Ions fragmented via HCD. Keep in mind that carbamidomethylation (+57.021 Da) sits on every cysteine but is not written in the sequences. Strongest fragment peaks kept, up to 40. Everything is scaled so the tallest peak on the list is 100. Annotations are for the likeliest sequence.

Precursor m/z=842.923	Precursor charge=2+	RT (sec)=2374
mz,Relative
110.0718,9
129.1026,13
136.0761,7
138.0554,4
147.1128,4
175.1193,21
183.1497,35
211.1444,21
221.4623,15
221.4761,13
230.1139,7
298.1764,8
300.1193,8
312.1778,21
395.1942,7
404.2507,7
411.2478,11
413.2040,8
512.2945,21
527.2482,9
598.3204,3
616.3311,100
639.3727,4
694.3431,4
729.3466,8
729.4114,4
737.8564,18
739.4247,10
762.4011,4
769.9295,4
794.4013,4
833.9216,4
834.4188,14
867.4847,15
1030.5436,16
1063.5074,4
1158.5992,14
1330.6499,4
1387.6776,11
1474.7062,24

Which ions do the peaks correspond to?
175.1193 = y(1), 312.1778 = y(2), 411.2478 = y(3), 512.2945 = y(4), 739.4247 = y(6), 867.4847 = y(7), 1030.5436 = y(8), 1158.5992 = y(9), 1330.6499 = y(11), 1387.6776 = y(12), 694.3431 = y(12)^2+, 1474.7062 = y(13), 737.8564 = y(13)^2+, 794.4013 = y(14)^2+, 211.1444 = b(2), 298.1764 = b(3), 527.2482 = b(6), 729.3466 = y(13)-17^2+, 183.1497 = a(2), 833.9216 = precursor-18^2+, 834.4188 = precursor-17^2+, 110.0718 = imm. H, 136.0761 = imm. Y

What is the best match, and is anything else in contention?
PLSGGDQYQNITVHR
Probability correct: 99%

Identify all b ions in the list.
b2, b3 and b6.